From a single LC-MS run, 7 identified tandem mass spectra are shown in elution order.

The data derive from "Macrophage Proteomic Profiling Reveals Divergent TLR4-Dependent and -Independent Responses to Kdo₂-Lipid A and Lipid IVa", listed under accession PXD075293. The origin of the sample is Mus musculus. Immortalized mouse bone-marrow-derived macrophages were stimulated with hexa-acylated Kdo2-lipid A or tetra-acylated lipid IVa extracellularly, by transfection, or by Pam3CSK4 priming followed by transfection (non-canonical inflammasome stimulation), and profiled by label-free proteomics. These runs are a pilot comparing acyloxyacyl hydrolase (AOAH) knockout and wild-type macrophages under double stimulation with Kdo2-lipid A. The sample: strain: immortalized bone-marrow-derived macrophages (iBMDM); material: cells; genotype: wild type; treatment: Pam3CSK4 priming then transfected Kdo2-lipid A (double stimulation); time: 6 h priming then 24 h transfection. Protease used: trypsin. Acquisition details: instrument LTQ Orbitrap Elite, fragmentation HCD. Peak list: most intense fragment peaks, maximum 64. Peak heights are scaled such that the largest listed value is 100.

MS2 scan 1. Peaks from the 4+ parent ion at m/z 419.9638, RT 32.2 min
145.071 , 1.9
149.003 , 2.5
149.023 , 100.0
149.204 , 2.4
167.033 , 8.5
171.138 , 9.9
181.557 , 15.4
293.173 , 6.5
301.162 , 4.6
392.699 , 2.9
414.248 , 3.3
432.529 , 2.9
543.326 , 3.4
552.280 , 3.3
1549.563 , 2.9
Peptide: RGSLC[+57.0215]SGC[+57.0215]QKPITGR
How sure: 90%
Mods: carbamidomethylation on C5 and carbamidomethylation on C8; Molecular formula: C66H117N25O22S2; Bond coverage: 4 of 14
Fragment matches: b(3)+ = 301.162; y(5)+ = 543.326; b(4)+ = 414.248; y(10)++ = 552.280

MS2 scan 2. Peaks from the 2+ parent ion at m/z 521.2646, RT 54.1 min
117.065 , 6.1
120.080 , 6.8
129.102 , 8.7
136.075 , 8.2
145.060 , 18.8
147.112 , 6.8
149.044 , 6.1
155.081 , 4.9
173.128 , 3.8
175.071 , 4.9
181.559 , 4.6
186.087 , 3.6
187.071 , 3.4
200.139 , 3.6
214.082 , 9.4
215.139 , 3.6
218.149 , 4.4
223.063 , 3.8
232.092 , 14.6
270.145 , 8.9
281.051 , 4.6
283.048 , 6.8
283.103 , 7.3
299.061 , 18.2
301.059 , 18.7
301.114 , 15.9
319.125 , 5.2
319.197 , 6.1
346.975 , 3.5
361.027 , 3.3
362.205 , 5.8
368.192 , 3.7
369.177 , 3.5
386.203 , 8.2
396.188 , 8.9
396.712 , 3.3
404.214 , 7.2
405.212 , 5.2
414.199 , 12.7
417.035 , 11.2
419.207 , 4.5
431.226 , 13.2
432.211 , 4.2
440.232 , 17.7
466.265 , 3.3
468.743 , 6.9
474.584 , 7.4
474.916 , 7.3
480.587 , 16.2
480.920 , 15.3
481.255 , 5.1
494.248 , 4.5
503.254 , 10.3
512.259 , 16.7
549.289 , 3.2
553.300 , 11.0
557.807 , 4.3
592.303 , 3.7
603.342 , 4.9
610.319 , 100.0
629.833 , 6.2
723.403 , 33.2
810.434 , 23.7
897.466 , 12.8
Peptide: SGSPTPSPSPK
How sure: 90%
Mods: none; Molecular formula: C44H72N12O17; Bond coverage: 3 of 10
Fragment matches: y(8)+ = 810.434; b(2)+ = 145.060; y(9)-H2O++ = 440.232; p-H2O++ = 512.259; b(3)+ = 232.092; y(9)+ = 897.466; b(3)-H2O+ = 214.082; y(1)-H2O+ = 129.102; y(10)-H2O++ = 468.743; y(1)+ = 147.112; a(2)+ = 117.065; PSPS internal = 369.177; y(8)-H2O++ = 396.712

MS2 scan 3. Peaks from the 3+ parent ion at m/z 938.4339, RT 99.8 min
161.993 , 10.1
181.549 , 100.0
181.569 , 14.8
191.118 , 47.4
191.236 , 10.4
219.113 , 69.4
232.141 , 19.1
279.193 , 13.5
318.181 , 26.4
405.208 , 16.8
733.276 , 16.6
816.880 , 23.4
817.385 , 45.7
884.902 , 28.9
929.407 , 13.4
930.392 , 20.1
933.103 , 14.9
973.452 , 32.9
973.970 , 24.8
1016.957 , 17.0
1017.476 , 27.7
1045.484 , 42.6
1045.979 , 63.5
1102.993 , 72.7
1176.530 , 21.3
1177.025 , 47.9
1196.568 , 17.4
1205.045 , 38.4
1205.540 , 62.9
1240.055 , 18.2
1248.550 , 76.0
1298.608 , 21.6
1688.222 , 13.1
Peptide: AFVSGFDGSAGTAIITEEHAAM[+15.9949]WTDGR
How sure: 90%
Mods: oxidation on M22; Molecular formula: C122H181N33O42S; Bond coverage: 9 of 26
Fragment matches: y(24)++ = 1248.550; y(21)++ = 1102.993; b(2)+ = 219.113; y(20)++ 13C = 1045.979; y(23)++ 13C = 1205.540; y(22)++ 13C = 1177.025; a(2)+ = 191.118; y(20)++ = 1045.484; y(23)++ = 1205.045; y(18)++ = 973.452; b(3)+ = 318.181; y(22)++ = 1176.530; y(2)+ = 232.141; y(24)-NH3++ = 1240.055; y(19)++ = 1016.957; b(4)+ = 405.208

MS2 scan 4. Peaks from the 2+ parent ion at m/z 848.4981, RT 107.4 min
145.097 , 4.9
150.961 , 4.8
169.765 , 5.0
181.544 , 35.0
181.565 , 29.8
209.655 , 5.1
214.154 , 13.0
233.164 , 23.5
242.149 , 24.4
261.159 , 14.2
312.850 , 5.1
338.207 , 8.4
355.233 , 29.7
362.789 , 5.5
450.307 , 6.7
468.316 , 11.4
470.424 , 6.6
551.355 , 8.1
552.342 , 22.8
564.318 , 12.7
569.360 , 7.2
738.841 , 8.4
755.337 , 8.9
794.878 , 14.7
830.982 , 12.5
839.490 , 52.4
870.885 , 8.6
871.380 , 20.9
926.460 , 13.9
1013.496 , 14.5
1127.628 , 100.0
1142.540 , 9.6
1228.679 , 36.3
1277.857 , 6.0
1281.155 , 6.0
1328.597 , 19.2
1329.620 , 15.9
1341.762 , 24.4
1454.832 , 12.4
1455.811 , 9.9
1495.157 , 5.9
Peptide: QLLLTPSAVVIVEDAK
How sure: 90%
Mods: none; Molecular formula: C77H134N18O24; Bond coverage: 4 of 15
Fragment matches: y(11)+ = 1127.628; p-H2O++ = 839.490; y(12)+ = 1228.679; b(3)+ = 355.233; b(2)+ = 242.149; y(13)+ = 1341.762; b(5)-NH3+ = 552.342; a(2)+ = 214.154; y(11)++ = 564.318; y(14)+ = 1454.832; b(4)+ = 468.316; b(3)-NH3+ = 338.207; b(5)-H2O+ = 551.355; b(5)+ = 569.360; b(4)-H2O+ = 450.307

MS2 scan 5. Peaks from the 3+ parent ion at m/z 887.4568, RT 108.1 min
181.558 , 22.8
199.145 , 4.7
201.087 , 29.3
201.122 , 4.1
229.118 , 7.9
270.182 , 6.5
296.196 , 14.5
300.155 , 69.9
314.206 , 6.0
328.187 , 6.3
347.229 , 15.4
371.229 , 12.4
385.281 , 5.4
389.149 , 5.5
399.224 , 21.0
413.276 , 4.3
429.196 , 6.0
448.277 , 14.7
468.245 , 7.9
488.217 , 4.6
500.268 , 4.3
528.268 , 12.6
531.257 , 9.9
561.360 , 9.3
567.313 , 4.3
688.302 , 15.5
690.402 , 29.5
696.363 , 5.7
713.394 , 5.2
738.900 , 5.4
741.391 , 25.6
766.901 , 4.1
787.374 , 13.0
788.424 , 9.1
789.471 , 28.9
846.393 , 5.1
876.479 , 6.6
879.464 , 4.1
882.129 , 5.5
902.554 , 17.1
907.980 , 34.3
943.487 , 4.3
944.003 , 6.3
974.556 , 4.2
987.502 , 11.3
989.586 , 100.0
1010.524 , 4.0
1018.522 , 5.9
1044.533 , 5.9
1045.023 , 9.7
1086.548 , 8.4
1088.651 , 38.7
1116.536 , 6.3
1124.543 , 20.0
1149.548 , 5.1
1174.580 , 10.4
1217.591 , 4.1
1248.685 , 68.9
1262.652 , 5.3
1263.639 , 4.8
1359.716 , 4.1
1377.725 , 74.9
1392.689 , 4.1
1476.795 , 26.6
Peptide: LSLVC[+57.0215]DSAPGPITM[+15.9949]DLTGDLEALKK
How sure: 90%
Mods: carbamidomethylation on C5 and oxidation on M14; Molecular formula: C114H194N28O40S2; Bond coverage: 7 of 24
Fragment matches: y(17)++ = 907.980; y(21)++ = 1124.543; b(3)-H2O+ = 296.196; b(3)+ = 314.206; y(20)++ = 1044.533; a(4)+ = 385.281; b(8)+ = 846.393; y(18)++ = 943.487; b(4)+ = 413.276; y(9)+ = 974.556; b(2)+ = 201.122

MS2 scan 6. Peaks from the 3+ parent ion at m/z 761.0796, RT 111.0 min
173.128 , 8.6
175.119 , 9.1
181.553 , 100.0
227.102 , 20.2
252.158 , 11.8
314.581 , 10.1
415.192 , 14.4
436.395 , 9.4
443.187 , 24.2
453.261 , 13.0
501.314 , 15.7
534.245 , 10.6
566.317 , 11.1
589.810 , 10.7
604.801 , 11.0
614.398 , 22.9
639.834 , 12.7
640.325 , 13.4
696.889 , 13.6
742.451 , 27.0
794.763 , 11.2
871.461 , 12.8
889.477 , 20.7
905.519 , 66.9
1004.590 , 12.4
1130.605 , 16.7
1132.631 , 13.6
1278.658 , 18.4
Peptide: ELKELFEPYGAVYQINVLR
How sure: 90%
Mods: none; Molecular formula: C107H165N25O30; Bond coverage: 8 of 18
Fragment matches: y(7)+ = 905.519; y(6)+ = 742.451; y(5)+ = 614.398; b(7)+ = 889.477; EP internal = 227.102; y(4)+ = 501.314; y(10)+ = 1132.631; y(12)++ = 696.889; y(7)++ = 453.261; b(7)-H2O+ = 871.461; y(11)-NH3++ = 639.834; y(8)+ = 1004.590; y(1)+ = 175.119

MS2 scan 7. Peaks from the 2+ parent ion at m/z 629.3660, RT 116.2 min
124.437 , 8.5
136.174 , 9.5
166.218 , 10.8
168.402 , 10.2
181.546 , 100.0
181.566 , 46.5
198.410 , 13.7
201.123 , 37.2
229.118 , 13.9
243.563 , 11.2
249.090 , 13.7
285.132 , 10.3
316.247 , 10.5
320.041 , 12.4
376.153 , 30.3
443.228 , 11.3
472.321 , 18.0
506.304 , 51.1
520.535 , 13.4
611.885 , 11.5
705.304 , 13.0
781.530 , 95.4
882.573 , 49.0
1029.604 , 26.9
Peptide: DIM[+15.9949]TPLVALLR
How sure: 90%
Mods: oxidation on M3; Molecular formula: C56H100N14O16S; Bond coverage: 4 of 10
Fragment matches: y(7)+ = 781.530; y(9)-H2O++ = 506.304; y(8)+ = 882.573; a(2)+ = 201.123; b(3)+ = 376.153; y(9)+ = 1029.604; y(4)+ = 472.321; b(2)+ = 229.118; M[+15.9949]T internal = 249.090